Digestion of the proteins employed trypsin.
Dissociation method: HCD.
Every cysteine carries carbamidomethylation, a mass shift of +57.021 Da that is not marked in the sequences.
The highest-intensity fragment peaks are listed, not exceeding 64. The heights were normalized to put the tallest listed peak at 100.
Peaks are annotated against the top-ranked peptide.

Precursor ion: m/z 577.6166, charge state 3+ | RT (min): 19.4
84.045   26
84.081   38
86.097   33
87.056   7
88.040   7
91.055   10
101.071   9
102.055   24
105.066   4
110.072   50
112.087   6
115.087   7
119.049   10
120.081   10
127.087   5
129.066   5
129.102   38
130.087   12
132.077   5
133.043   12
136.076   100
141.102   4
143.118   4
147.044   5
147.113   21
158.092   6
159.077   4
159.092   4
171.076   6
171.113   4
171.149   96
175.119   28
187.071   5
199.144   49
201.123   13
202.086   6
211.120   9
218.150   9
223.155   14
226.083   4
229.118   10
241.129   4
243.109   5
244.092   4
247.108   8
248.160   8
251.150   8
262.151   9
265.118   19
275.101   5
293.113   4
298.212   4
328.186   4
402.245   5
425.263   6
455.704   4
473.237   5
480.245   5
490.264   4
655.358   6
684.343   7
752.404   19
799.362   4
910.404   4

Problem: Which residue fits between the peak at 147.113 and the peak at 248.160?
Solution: The match is threonine (T): gap 101.047, residue mass 101.048.

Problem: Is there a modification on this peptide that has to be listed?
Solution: No.

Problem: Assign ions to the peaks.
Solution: 147.113 is y1; 248.160 is y2; 490.264 is y4; 684.343 is y6; 799.362 is y7; 199.144 is b2; 298.212 is b3; 129.102 is y1-H2O; 130.087 is y1-NH3; 473.237 is y4-NH3; 910.404 is y8-NH3; 455.704 is y8-NH3++; 171.149 is a2; 201.123 is internal-VE-CO; 229.118 is internal-VE; 243.109 is internal-QN; 244.092 is internal-DQ; 265.118 is internal-EY-CO; 275.101 is internal-EY-H2O; 293.113 is internal-EY; 328.186 is internal-VVE; 84.045 is imm E-H2O; 84.081 is imm K-NH3; 87.056 is imm N; 88.040 is imm D; 101.071 is imm Q; 102.055 is imm E; 110.072 is imm H; 136.076 is imm Y

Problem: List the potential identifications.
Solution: VVVVEYDQDGHQNTK
Confidence: secure

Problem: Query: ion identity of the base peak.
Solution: Peak m/z 136.076 -> imm Y: the immonium ion of tyrosine.

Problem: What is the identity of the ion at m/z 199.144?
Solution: m/z 199.144 represents b2, namely the first 2 residues (VV), charge 1+.

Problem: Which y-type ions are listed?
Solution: y1, y2, y4, y6 and y7.

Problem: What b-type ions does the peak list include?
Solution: b2 and b3.